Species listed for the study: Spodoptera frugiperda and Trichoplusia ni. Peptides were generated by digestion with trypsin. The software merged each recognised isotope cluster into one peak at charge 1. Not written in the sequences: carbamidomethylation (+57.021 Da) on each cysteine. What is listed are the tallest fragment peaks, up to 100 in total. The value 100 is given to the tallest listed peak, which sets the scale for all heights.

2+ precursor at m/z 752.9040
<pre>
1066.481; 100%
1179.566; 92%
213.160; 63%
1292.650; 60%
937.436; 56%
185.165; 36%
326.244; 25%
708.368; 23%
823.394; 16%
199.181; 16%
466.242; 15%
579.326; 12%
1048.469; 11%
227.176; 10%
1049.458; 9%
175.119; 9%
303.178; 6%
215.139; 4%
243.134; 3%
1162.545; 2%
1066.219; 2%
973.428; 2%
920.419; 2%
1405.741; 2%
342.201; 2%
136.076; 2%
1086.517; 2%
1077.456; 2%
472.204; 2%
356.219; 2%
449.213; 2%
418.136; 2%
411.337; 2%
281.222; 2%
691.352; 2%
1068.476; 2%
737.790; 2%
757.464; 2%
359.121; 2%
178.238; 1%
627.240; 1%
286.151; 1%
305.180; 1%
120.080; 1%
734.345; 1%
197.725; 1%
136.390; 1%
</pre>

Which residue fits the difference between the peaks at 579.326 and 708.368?
The gap is 129.042, which matches glutamate (E), residue mass 129.043.

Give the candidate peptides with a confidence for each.
#1 VLLLENDELYQR - 99%

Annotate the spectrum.
1066.481 → y8
1179.566 → y9
213.160 → b2
1292.650 → y10
937.436 → y7
185.165 → a2
326.244 → b3
708.368 → y5
823.394 → y6
199.181 → int. LL-CO
466.242 → y3
579.326 → y4
1048.469 → y8-H2O
227.176 → int. LL
1049.458 → y8-NH3
175.119 → y1
303.178 → y2
215.139 → int. LE-CO
243.134 → int. LE
1162.545 → y9-NH3
920.419 → y7-NH3
1405.741 → y11
136.076 → imm(Y)
472.204 → int. LEND
356.219 → int. LLE
449.213 → y3-NH3
359.121 → int. END
286.151 → y2-NH3